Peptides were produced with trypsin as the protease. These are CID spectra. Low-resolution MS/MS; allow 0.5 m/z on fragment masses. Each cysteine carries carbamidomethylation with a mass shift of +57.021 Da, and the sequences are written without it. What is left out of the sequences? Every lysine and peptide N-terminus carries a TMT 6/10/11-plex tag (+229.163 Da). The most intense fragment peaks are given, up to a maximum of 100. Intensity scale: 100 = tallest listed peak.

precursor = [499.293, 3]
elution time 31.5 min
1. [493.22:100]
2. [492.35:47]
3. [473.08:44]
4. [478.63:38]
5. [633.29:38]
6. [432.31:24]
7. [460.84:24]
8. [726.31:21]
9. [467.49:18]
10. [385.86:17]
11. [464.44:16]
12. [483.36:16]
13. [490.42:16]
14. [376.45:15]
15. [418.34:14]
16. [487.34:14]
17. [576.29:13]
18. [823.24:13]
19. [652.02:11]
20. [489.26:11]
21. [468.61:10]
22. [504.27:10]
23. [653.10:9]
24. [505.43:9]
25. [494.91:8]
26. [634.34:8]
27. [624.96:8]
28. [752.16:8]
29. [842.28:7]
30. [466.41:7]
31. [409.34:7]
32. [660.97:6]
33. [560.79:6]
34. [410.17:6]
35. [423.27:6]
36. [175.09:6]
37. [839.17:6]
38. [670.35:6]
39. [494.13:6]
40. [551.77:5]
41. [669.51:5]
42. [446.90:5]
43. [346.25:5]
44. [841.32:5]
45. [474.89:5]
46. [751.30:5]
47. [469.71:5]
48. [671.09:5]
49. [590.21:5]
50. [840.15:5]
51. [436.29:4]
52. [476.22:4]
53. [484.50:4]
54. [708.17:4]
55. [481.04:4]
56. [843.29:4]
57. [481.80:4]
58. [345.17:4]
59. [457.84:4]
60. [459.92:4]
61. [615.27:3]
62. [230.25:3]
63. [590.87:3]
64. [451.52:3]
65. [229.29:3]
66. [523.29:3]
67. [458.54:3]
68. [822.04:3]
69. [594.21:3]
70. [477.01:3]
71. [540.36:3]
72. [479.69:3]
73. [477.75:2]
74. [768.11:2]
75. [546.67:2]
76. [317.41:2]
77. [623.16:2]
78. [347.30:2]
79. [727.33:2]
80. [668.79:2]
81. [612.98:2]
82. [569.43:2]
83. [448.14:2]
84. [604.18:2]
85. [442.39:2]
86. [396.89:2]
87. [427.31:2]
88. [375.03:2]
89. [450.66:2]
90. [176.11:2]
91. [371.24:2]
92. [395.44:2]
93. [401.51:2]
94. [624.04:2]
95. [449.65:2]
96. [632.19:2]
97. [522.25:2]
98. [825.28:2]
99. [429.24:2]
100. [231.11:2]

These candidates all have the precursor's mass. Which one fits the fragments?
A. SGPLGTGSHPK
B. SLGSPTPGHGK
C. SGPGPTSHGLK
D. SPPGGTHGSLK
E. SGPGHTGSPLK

D = SPPGGTHGSLK. Matched b and y ions stand at 5 for A, 8 for B, 13 for C, 16 for D and 8 for E.

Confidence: firm
Labelled peaks:
- 385.86: y(5)^2
- 432.31: b(7)^2
- 460.84: b(8)^2
- 489.26: y(2)
- 504.27: b(9)^2
- 576.29: y(3)
- 590.21: y(10)^2
- 633.29: y(4)
- 634.34: y(4) 13C
- 726.31: b(6)
- 727.33: b(6) 13C